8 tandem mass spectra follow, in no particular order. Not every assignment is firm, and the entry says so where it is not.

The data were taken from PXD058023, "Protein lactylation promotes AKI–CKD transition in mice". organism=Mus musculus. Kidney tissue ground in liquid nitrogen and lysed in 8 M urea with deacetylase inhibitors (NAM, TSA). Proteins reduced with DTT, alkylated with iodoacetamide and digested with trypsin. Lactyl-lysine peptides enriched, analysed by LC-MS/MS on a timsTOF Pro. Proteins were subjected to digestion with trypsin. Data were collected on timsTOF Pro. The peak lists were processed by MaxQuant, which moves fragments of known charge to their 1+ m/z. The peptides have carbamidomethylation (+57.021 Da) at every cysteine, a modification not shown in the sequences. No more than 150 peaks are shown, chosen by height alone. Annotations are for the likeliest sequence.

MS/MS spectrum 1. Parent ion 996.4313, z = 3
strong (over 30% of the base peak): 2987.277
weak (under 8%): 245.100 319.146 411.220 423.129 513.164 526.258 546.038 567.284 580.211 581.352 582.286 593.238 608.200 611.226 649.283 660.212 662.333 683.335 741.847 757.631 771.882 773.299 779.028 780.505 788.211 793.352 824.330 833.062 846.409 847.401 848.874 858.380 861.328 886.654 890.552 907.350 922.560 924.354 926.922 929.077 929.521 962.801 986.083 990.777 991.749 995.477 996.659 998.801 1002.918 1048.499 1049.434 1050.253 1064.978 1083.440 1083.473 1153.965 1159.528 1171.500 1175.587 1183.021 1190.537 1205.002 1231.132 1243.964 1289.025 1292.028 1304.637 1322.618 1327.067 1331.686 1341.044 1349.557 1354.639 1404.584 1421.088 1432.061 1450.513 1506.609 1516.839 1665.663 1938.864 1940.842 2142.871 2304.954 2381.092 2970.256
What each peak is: 411.22 is y3 +TYK | 582.29 is y5 +GN | 683.34 is y6 +T | 846.41 is y7 +Y | 1322.62 is y10 +FDK(hib) | 741.85 is y11 2+ +C | 1938.86 is y15 | 1190.54 is y19 2+ | 319.15 is b3 +GFN | 1049.43 is b9 | 1404.58 is b12 +PEE | 1665.66 is b14 +TC | 2304.95 is b18 | 1289.03 is b21 2+ +TGN | 1421.09 is b23 2+ +TY | 1304.64 is y10-H2O | 824.33 is b14-H2O 2+ | 2987.28 is p
Best candidate: GFNCESKPEPEETCFDK(hib)YTGNTYK (low, 40%)

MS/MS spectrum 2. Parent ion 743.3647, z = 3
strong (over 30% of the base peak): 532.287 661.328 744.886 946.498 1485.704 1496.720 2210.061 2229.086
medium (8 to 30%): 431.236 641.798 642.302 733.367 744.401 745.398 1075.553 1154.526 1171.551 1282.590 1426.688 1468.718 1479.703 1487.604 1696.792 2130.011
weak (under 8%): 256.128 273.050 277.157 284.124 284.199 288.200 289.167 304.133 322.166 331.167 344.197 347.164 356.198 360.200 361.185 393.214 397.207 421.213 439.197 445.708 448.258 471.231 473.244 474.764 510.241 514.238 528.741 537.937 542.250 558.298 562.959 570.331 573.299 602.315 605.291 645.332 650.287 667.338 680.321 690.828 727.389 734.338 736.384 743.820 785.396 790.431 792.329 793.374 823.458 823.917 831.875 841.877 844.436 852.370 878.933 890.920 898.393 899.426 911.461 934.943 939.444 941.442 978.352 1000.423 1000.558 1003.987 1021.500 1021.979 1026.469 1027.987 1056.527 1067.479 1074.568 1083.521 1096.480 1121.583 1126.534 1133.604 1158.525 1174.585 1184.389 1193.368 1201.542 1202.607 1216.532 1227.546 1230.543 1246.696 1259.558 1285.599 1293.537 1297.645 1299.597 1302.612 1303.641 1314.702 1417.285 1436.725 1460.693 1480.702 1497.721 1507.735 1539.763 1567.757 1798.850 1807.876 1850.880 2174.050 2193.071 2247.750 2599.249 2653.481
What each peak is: 289.17 is y2 +NR | 360.20 is y3 +A | 431.24 is y4 +A | 532.29 is y5 +T | 661.33 is y6 +E | 331.17 is y6 2+ | 946.50 is y8 +K(hib)A | 1074.57 is y9 +Q | 573.30 is y10 2+ +A | 1202.61 is y11 +G | 645.33 is y12 2+ +S | 1436.73 is y13 +F | 1507.74 is y14 +A | 1807.88 is y16 +YH | 1021.50 is y18 2+ +SF | 421.21 is b4 | 939.44 is b8 | 1026.47 is b9 +S | 542.25 is b10 2+ +G | 1154.53 is b11 +A | 1282.59 is b12 +Q | 641.80 is b12 2+ | 1496.72 is b13 +K(hib) | 1567.76 is b14 +A | 1696.79 is b15 +E | 899.43 is b16 2+ +T | 934.94 is b17 2+ +A | 322.17 is y6-H2O 2+ | 1056.53 is y9-H2O | 256.13 is b3-H2O | 1479.70 is b13-NH3 | 890.92 is b16-NH3 2+ | 1850.88 is b17-H2O | 393.21 is a4 | 1126.53 is a11 | 1468.72 is a13 | 1539.76 is a14 | 642.30 is b12 2+ iso1 | 1480.70 is b13-NH3 iso1 | 1497.72 is b13 iso1
Best candidate: VSSFYHAFSGAQK(hib)AETAANR (fairly high, 90%)
Chemical formula: C98H146N28O32 | Theoretical neutral mass: 2227.0658 Da | Cleavage: one end was not made by the enzyme

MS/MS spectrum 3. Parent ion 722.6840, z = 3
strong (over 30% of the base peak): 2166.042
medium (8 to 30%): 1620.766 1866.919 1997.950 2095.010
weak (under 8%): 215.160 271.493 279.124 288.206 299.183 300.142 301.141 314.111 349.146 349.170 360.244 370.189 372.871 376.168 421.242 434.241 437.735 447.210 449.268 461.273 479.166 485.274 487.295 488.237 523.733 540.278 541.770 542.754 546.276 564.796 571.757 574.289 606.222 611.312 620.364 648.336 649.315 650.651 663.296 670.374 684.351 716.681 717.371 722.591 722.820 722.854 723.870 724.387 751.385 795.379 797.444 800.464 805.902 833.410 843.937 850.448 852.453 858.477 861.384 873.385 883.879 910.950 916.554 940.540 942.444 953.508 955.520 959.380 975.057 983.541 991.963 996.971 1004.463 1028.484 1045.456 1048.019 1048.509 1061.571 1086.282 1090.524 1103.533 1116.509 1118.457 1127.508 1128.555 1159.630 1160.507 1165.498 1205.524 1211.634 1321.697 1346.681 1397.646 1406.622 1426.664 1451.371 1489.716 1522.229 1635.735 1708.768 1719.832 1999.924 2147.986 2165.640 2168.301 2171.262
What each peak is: 461.27 is y4 | 370.19 is y6 2+ +YD | 953.51 is y7 +K(hib) | 541.77 is y8 2+ +E | 1489.72 is y12 | 1620.77 is y13 +M | 1719.83 is y14 +V | 1866.92 is y15 +F | 1997.95 is y16 +M | 2095.01 is y17 +P | 1048.02 is y17 2+ | 300.14 is b3 +APM | 447.21 is b4 +F | 546.28 is b5 +V | 833.41 is b8 +MGV | 542.75 is b10 2+ +NH | 716.68 is p-H2O 3+ | 2166.04 is p | 376.17 is PMF internal
Best candidate: APMFVMGVNHEK(hib)YDNSLK (low, 40%)

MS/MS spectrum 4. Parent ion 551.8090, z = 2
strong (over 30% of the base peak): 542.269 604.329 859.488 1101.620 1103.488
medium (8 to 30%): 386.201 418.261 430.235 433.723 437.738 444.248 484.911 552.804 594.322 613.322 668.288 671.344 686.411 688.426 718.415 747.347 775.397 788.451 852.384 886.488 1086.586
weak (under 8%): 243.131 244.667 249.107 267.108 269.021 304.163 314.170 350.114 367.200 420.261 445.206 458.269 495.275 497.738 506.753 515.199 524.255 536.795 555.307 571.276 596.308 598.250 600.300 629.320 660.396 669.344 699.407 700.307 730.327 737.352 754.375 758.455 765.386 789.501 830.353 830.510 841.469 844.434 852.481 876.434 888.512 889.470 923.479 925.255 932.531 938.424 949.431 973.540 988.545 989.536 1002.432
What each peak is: 418.26 is y3 +AK(lac)K | 604.33 is y5 +GE | 788.45 is y7 +AL | 859.49 is y8 +A | 988.55 is y9 +E | 243.13 is b2 +LE | 314.17 is b3 +A | 555.31 is b6 +ALG | 699.41 is y6-H2O | 841.47 is y8-H2O | 367.20 is b4-H2O
Best candidate: LEAALGEAK(lac)K selected as M+1 (low, 55%)

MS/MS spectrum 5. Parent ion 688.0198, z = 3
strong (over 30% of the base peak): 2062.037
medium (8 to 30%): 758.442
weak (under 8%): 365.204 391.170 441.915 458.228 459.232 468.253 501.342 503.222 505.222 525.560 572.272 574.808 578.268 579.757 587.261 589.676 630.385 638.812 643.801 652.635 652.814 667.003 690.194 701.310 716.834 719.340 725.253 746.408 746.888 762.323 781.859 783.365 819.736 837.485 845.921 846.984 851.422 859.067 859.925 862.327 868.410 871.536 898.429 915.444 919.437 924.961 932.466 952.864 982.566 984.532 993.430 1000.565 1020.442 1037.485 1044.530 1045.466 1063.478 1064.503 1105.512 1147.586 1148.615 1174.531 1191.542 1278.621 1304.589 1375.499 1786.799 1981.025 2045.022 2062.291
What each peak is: 501.34 is y4 | 630.39 is y5 +E | 758.44 is y6 +Q | 871.54 is y7 +I | 1000.57 is y8 +E | 1147.59 is y9 +M(ox) | 572.27 is b5 | 701.31 is b6 +E | 915.44 is b7 +K(hib) | 458.23 is b7 2+ | 1191.54 is b9 +M(ox)E | 1304.59 is b10 +I | 652.81 is b10 2+ | 716.83 is b11 2+ +Q | 982.57 is y8-H2O | 898.43 is b7-NH3 | 1045.47 is b8-NH3 | 587.26 is b9-H2O 2+ | 643.80 is b10-H2O 2+ | 2062.04 is p
Best candidate: AQKDEEK(hib)M(ox)EIQEIQLK (low, 40%)

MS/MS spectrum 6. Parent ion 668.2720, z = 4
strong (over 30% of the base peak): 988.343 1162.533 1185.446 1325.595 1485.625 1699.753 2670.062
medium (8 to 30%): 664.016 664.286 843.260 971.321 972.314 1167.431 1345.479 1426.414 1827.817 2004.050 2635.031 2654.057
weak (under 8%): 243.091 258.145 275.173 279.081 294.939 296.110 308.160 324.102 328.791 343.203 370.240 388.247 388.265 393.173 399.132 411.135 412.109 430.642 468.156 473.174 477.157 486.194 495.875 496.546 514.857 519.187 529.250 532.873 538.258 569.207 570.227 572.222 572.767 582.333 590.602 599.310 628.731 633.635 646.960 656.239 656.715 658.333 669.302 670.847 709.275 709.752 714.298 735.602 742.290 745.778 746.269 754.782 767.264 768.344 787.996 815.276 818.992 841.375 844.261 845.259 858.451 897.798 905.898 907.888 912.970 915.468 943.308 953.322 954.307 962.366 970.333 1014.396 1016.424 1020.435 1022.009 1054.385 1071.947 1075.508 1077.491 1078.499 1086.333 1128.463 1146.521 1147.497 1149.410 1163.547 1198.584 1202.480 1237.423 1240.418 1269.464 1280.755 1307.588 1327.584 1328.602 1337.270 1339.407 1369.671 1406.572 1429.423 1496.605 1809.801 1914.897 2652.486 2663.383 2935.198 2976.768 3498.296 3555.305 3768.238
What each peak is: 275.17 is y2 +QK | 582.33 is y5 +GHI | 858.45 is y7 +EF | 915.47 is y8 +G | 1075.51 is y9 +C | 538.26 is y9 2+ | 1162.53 is y10 +S | 1325.60 is y11 +Y | 1485.63 is y12 +C | 495.88 is y12 3+ | 1699.75 is y13 +K(hib) | 1827.82 is y14 +Q | 1071.95 is y17 2+ +ADE | 843.26 is b7 | 971.32 is b8 +Q | 1185.45 is b9 +K(hib) | 1345.48 is b10 +C | 754.78 is b11 2+ +Y | 258.15 is y2-NH3 | 529.25 is y9-H2O 2+ | 572.77 is y10-H2O 2+ | 1307.59 is y11-H2O | 841.38 is y13-H2O 2+ | 1809.80 is y14-H2O | 905.90 is y14-NH3 2+ | 953.32 is b8-H2O | 954.31 is b8-NH3 | 477.16 is b8-H2O 2+ | 1167.43 is b9-H2O | 745.78 is b11-H2O 2+ | 746.27 is b11-NH3 2+ | 897.80 is b14-H2O 2+ | 664.02 is p-NH3 4+ | 2670.06 is p | 324.10 is CY internal | 411.14 is CYS internal | 468.16 is YSCG internal | 844.26 is b7 iso1 | 845.26 is b7 iso2
Best candidate: DCDHADEQK(hib)CYSCGEFGHIQK (fairly high, 90%)
Chemical formula: C109H160N32O41S3 | Theoretical neutral mass: 2669.0581 Da | Species: Mus musculus

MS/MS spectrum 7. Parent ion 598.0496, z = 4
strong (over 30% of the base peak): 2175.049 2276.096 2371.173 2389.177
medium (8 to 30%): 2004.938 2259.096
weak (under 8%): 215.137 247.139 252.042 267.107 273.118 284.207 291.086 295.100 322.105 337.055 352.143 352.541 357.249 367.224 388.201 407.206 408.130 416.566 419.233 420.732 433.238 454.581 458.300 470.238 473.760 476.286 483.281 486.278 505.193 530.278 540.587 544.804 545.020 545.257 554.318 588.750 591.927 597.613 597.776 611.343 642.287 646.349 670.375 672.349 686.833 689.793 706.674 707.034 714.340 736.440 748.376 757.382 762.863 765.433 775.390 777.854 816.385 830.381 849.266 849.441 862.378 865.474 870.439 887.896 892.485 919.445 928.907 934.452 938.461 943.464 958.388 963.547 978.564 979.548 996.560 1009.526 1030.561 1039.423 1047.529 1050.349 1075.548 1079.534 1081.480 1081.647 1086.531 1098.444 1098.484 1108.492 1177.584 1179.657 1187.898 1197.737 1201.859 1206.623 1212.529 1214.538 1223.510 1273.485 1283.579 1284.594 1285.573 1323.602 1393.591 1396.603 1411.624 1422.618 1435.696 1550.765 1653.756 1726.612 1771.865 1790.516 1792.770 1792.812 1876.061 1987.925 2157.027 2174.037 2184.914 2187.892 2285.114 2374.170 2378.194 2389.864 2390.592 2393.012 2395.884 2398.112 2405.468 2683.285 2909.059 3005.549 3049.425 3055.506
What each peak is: 646.35 is y5 | 775.39 is y6 +E | 388.20 is y6 2+ | 938.46 is y7 +Y | 1098.48 is y8 +C | 1212.53 is y9 +N | 1283.58 is y10 +A | 642.29 is y10 2+ | 1411.62 is y11 +Q | 762.86 is y12 2+ +L | 1653.76 is y13 +E | 2004.94 is y15 +K(hib)H | 706.67 is y16 3+ +I | 2175.05 is y17 +G | 2276.10 is y18 +T | 215.14 is b2 +LT | 736.44 is b6 | 865.47 is b7 +E | 433.24 is b7 2+ | 978.56 is b8 +L | 273.12 is y2-NH3 | 757.38 is y6-H2O | 1987.93 is y15-NH3 | 2157.03 is y17-H2O | 2259.10 is y18-NH3 | 544.80 is b9-H2O 2+ | 2389.18 is p | 267.11 is HE internal
Best candidate: LTGIK(hib)HELQANCYEEVKDR (fairly high, 85%)
Chemical formula: C102H165N29O35S | Theoretical neutral mass: 2388.1744 Da | Species: Mus musculus

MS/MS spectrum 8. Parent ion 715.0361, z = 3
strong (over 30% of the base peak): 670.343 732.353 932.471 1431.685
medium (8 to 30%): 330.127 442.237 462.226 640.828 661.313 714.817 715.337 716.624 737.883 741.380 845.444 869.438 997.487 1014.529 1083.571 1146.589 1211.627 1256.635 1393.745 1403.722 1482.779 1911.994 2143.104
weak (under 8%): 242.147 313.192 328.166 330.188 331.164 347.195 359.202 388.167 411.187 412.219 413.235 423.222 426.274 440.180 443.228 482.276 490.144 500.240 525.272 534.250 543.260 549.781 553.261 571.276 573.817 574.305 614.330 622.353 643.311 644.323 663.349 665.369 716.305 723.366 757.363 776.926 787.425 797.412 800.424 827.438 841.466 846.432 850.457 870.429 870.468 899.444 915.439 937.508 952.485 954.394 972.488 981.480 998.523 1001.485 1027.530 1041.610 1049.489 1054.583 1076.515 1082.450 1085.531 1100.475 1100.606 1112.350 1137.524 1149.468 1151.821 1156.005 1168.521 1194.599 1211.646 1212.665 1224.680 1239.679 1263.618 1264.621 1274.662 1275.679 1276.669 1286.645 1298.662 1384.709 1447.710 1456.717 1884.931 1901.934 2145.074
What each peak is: 347.20 is y3 +AEK | 462.23 is y4 +D | 661.31 is y6 +QA | 331.16 is y6 2+ | 732.35 is y7 +A | 845.44 is y8 +L | 423.22 is y8 2+ | 932.47 is y9 +S | 1146.59 is y10 +K(hib) | 1274.66 is y11 +Q | 1901.93 is y17 | 242.15 is b2 +LQ | 313.19 is b3 +A | 442.24 is b4 +E | 571.28 is b5 +E | 670.34 is b6 +V | 741.38 is b7 +A | 869.44 is b8 +Q | 997.49 is b9 +Q | 1211.63 is b10 +K(hib) | 1298.66 is b11 +S | 1482.78 is b13 +LA | 643.31 is y6-H2O | 827.44 is y8-H2O | 915.44 is y9-NH3 | 1256.64 is y11-H2O | 1384.71 is y12-H2O | 1456.72 is y13-NH3 | 1884.93 is y17-NH3 | 553.26 is b5-H2O | 723.37 is b7-H2O | 1194.60 is b10-NH3 | 640.83 is b11-H2O 2+ | 1393.75 is b12-H2O | 797.41 is b14-NH3 2+ | 2143.10 is p
Best candidate: LQAEEVAQQK(hib)SLAQADAEK (fairly high, 90%)
Chemical formula: C90H151N25O35 | Theoretical neutral mass: 2142.0804 Da | Species: Mus musculus